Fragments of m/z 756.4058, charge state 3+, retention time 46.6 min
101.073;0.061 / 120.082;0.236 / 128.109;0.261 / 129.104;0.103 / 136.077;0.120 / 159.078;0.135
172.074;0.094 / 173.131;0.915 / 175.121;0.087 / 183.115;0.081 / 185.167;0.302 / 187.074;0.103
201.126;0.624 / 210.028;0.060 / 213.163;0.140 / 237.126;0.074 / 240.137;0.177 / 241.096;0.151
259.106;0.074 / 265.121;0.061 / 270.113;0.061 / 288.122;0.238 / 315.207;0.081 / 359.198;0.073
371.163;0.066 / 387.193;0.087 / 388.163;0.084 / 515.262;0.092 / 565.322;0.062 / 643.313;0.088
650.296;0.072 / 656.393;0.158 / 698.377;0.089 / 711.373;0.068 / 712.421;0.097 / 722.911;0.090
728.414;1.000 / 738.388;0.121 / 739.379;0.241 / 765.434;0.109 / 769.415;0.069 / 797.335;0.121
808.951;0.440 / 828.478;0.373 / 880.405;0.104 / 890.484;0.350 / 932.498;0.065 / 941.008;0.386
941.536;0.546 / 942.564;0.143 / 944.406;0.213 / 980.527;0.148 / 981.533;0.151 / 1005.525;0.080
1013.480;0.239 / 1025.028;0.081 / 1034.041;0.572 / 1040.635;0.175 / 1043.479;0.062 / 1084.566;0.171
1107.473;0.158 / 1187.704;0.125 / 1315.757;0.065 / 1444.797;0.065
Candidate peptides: {"VTGETYTAEQFVIATGQRPAK": "near certain"}
Modified residues: none | Theoretical neutral mass: 2266.1594 Da | Error: +16.0 ppm | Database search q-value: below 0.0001 | Observed mass: 2266.196 Da
What each peak is: 101.073 (imm(Q)), 120.082 (imm(F)), 129.104 (y1-18), 136.077 (imm(Y)), 159.078 (int TG), 173.131 (a2), 183.115 (b2-18), 185.167 (int VI-28), 187.074 (int GE), 201.126 (b2), 213.163 (int VI), 237.126 (int TY-28), 240.137 (b3-18), 265.121 (int TY), 270.113 (int TGE-18), 288.122 (int TGE), 315.207 (y3), 359.198 (a4), 387.193 (b4), 656.393 (y6), 722.911 (y13^2), 808.951 (y15^2), 828.478 (y8), 890.484 (y16^2), 932.498 (y17-17^2), 941.008 (y17^2), 1005.525 (y18^2), 1025.028 (y19-18^2), 1034.041 (y19^2), 1040.635 (y10), 1084.566 (y20^2), 1187.704 (y11), 1315.757 (y12), 1444.797 (y13)

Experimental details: The sample: material: bacterial cells; medium: meat simulation medium; time: exponential growth phase. The digest was prepared with trypsin. Spectra from Q Exactive HF-X, fragmentation method HCD.